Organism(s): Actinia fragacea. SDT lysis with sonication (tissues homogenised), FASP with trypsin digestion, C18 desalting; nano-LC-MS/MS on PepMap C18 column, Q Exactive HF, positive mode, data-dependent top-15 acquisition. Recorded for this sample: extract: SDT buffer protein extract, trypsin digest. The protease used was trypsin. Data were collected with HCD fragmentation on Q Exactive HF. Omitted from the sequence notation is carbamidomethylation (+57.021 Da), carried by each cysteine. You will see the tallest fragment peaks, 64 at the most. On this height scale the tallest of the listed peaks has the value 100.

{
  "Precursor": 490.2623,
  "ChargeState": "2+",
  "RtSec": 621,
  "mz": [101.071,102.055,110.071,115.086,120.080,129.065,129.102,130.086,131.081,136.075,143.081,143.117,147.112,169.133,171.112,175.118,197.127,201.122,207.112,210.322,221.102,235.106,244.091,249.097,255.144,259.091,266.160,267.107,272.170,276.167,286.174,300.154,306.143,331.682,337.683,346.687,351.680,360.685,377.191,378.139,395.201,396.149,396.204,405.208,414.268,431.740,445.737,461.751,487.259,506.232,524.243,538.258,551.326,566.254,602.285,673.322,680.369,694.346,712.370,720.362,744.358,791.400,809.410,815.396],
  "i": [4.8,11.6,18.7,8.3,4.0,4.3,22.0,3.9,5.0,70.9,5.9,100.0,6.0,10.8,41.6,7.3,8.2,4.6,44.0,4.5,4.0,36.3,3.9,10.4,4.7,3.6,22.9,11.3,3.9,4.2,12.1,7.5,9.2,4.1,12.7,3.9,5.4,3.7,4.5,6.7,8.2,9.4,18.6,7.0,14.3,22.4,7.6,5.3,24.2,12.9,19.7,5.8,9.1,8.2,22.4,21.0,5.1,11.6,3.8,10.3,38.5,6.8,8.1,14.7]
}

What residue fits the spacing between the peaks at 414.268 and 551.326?
Difference 137.058, in line with histidine (H) (residue mass 137.059).

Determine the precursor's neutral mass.
The m/z less the proton mass (1.00728), all multiplied by 2, is 978.510 Da.

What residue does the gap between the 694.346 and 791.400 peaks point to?
The residue mass of proline (P) is 97.053, which matches the gap of 97.054.

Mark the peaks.
286.174 = y3, 414.268 = y4, 551.326 = y5, 276.167 = y5++, 680.369 = y6, 809.410 = y7, 405.208 = y7++, 461.751 = y8++, 171.112 = b2, 300.154 = b3, 566.254 = b5, 694.346 = b6, 791.400 = b7, 396.204 = b7++, 445.737 = b8++, 331.682 = y6-H2O++, 143.117 = a2, 538.258 = a5, 377.191 = internal EHK-H2O, 378.139 = internal EEH-H2O, 395.201 = internal EHK, 396.149 = internal EEH, 524.243 = internal EEHK, 102.055 = imm E, 110.071 = imm H

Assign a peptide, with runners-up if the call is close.
GLEEHKPVA
How sure: 0.99
Also possible: -

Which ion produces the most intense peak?
m/z: 143.117 | Ion: a2 | Description: the first 2 residues (GL), charge 1+, minus CO

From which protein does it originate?
Alanine--glyoxylate aminotransferase (LOC116300507, A0A6P8I9I0, Actinia tenebrosa), residues 146 to 154.

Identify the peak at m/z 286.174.
Assignment for m/z 286.174: y3, i.e. the last 3 residues (PVA), charge 1+.

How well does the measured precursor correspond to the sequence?
Theory gives m/z 490.2640; the error is then -3.5 ppm.